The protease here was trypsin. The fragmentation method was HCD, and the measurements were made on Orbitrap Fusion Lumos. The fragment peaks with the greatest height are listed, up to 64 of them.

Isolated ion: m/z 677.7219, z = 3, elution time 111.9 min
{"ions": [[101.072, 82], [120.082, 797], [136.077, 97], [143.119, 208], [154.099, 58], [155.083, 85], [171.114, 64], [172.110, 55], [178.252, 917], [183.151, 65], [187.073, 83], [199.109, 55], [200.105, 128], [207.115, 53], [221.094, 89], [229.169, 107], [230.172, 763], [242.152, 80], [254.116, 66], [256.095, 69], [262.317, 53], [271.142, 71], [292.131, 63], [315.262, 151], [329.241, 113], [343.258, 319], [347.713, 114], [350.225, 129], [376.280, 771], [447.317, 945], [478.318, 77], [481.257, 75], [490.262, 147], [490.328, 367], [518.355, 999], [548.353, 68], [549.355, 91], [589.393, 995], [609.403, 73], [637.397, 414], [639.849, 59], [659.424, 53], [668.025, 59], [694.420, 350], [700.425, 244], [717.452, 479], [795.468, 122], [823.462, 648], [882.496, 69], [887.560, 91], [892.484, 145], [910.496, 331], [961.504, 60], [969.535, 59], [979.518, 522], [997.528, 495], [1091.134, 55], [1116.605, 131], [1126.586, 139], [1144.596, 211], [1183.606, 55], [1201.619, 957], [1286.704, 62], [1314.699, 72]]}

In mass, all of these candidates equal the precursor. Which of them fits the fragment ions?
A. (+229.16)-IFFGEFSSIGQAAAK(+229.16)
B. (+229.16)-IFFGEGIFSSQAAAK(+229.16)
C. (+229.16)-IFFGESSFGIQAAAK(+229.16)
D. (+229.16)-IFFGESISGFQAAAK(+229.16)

Chosen: C ((+229.16)-IFFGESSFGIQAAAK(+229.16)). b and y ions that find a matching peak: 13 for A, 11 for B, 16 for C and 12 for D.

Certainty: 0.99
Peak labels: {"y3": 518.355, "y4": 589.393, "b9": 1201.619, "y2": 447.317, "imm. F": 120.082, "y1": 376.280, "cleaved tag": 230.172, "b5": 823.462, "b7-H2O": 979.518, "b7": 997.528, "y5": 717.452, "b3": 637.397, "b2": 490.328, "b4": 694.420, "b6": 910.496, "b1": 343.258, "y5-NH3": 700.425, "b8": 1144.596, "GI-CO internal": 143.119, "a1": 315.262, "b6-H2O": 892.484, "b8-H2O": 1126.586, "a8": 1116.605, "QA internal": 200.105, "a5": 795.468, "y7": 887.560, "GE internal": 187.073, "imm. Q": 101.072, "IQ internal": 242.152, "a3": 609.403, "b10": 1314.699, "QAA internal": 271.142, "a6": 882.496, "GI internal": 171.114, "SFG internal": 292.131, "a10": 1286.704, "a7": 969.535, "b9-H2O": 1183.606, "QA-CO internal": 172.110}